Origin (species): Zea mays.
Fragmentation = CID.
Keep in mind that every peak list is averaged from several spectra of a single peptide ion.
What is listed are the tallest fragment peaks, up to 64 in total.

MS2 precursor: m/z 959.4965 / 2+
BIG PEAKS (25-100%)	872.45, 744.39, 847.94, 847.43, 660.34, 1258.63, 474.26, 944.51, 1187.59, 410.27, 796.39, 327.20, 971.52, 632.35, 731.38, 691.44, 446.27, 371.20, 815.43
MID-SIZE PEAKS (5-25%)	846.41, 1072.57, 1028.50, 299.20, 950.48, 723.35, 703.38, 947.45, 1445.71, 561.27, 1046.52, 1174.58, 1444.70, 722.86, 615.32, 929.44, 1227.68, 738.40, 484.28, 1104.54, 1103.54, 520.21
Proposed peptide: GGLVFWADTVGAPYIHSK [99%]
Calculated mass: 1916.9785 Da; Backbone bonds with an ion: 11 of 17; Residues whose order the peaks leave open: G1-V4, P13-Y14, H16-K18
Annotation: 371.20 [y3 +HSK], 484.28 [y4 +I], 744.39 [y6 +PY], 815.43 [y7 +A], 872.45 [y8 +G], 971.52 [y9 +V], 1072.57 [y10 +T], 1187.59 [y11 +D], 1258.63 [y12 +A], 1444.70 [y13 +W], 722.86 [y13 2+], 796.39 [y14 2+ +F], 327.20 [b4], 474.26 [b5 +F], 660.34 [b6 +W], 731.38 [b7 +A], 846.41 [b8 +D], 947.45 [b9 +T], 1046.52 [b10 +V], 1103.54 [b11 +G], 1174.58 [b12 +A], 929.44 [b9-H2O], 1028.50 [b10-H2O], 299.20 [a4], 446.27 [a5], 632.35 [a6], 703.38 [a7], 950.48 [precursor-H2O 2+], 520.21 [internal FWAD], 723.35 [y13 2+ M+1], 1104.54 [b11 M+1], 1445.71 [y13 M+1]